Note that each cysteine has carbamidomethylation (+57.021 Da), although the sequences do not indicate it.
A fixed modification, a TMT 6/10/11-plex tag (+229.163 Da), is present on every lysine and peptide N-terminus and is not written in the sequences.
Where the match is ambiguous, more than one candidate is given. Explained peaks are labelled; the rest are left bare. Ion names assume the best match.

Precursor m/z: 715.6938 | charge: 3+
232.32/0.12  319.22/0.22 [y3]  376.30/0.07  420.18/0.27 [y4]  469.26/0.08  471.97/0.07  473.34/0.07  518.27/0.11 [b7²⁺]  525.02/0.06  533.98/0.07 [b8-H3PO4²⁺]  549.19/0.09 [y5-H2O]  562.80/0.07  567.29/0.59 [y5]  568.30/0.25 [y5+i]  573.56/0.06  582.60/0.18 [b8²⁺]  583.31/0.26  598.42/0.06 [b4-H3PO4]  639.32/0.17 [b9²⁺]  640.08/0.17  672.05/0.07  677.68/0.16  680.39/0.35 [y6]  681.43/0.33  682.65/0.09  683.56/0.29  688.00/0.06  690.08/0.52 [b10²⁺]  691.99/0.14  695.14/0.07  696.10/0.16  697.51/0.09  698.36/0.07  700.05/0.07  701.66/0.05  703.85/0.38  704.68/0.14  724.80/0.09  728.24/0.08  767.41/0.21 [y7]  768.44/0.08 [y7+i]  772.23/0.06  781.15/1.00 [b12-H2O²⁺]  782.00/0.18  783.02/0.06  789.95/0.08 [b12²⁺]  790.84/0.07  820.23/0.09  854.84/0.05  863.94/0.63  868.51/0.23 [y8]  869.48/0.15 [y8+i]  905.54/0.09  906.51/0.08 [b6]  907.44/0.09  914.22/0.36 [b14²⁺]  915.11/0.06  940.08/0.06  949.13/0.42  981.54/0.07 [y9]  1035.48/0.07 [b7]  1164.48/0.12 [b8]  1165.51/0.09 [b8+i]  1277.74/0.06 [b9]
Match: TPTS[Phospho]PLEELTSLFTSGR (0.50) / T[Phospho]PTSPLEELTSLFTSGR (0.35) / TPT[Phospho]SPLEELTSLFTSGR (0.15)
The fragments leave the site open.
Source protein: Neuronal tyrosine-phosphorylated phosphoinositide-3-kinase adapter 2 (Nyap2, Q8BM65)
Residues: 535-551
Precursor neutral mass: 2144.060 Da

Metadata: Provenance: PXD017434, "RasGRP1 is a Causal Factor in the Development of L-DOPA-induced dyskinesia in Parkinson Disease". The sample is from Mus musculus. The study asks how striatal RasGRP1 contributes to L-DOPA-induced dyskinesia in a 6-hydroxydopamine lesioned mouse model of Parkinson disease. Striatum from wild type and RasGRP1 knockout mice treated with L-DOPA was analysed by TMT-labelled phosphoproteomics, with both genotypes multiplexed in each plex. Sample details: material: striatum; treatment: L-DOPA; extract: phosphopeptide enrichment (Fe-NTA). The digestion used trypsin. The measurements used Orbitrap Fusion as the mass spectrometer and CID for fragmentation. Fragments were measured at unit resolution, so match them within 0.5 m/z.